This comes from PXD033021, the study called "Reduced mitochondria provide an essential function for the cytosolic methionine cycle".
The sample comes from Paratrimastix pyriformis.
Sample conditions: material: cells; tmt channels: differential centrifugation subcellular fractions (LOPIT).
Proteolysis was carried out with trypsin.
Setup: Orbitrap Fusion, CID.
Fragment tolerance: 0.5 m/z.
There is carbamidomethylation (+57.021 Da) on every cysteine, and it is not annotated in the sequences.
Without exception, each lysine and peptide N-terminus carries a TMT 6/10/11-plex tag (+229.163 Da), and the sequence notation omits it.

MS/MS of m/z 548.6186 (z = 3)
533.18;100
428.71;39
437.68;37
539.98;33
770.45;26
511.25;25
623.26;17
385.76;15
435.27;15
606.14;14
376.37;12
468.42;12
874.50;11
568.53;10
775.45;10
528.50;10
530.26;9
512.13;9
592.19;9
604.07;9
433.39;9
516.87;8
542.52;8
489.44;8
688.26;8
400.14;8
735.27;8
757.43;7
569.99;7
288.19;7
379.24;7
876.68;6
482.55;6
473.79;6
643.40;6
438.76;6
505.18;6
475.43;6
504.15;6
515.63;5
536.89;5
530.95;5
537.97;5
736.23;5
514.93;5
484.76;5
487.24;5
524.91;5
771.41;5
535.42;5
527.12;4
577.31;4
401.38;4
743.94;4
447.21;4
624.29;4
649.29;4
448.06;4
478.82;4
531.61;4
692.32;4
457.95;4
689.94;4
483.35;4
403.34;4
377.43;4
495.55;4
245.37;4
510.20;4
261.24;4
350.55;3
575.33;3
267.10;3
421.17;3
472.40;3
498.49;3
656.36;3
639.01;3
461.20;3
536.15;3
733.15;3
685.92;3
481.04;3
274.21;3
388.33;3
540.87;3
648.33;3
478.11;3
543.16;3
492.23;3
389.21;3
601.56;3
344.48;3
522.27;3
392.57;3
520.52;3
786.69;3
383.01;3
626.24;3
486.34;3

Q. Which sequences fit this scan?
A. NCALSVFADYVR
Posterior probability: 0.99

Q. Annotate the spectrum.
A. 274.21 [y2], 385.76 [y6++], 428.71 [b6-H2O++], 435.27 [y7++], 437.68 [b6++], 511.25 [b7++], 575.33 [b3], 623.26 [y5], 624.29 [y5 M+1], 770.45 [y6], 771.41 [y6 M+1], 775.45 [b5], 874.50 [b6]

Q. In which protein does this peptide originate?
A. F-box domain-containing protein (PAPYR_1809, A0ABQ8UY73), residues 67 to 78.